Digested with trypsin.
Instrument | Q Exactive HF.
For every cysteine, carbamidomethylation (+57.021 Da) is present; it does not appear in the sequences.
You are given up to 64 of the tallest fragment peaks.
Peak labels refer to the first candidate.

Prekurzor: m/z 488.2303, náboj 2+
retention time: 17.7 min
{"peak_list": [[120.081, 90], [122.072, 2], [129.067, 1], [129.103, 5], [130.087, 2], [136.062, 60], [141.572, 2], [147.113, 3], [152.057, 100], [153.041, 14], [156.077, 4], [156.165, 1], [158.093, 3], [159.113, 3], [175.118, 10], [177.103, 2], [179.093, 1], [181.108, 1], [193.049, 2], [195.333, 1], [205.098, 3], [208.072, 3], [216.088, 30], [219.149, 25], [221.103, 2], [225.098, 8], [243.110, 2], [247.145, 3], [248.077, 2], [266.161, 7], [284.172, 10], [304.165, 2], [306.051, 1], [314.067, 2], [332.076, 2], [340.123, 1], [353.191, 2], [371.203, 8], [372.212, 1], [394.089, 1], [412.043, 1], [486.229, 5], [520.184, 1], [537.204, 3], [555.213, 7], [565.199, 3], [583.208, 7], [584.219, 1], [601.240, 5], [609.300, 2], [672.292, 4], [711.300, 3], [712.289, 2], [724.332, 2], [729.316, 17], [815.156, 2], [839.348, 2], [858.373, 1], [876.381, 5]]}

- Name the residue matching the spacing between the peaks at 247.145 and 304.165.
  Gap: 57.020 | Match: glycine (G) | Residue mass: 57.021

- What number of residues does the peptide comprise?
  It contains 9 residues.

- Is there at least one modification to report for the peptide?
  None to report.

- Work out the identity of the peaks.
  120.081 = immonium F, 129.103 = y1-H2O, 130.087 = y1-NH3, 147.113 = y1, 219.149 = a2, 247.145 = b2, 266.161 = y2-H2O, 284.172 = y2, 304.165 = b3, 340.123 = int(DSH), 353.191 = y3-H2O, 371.203 = y3, 486.229 = y4, 672.292 = y6, 711.300 = y7-H2O, 712.289 = y7-NH3, 729.316 = y7, 858.373 = y8-H2O, 876.381 = y8

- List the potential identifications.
  1) VFGADDSHK: 99%

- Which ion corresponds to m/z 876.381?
  Ion y8 is the peak at m/z 876.381: the last 8 residues (FGADDSHK), charge 1+.

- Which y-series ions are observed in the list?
  y1, y2, y3, y4, y6, y7 and y8.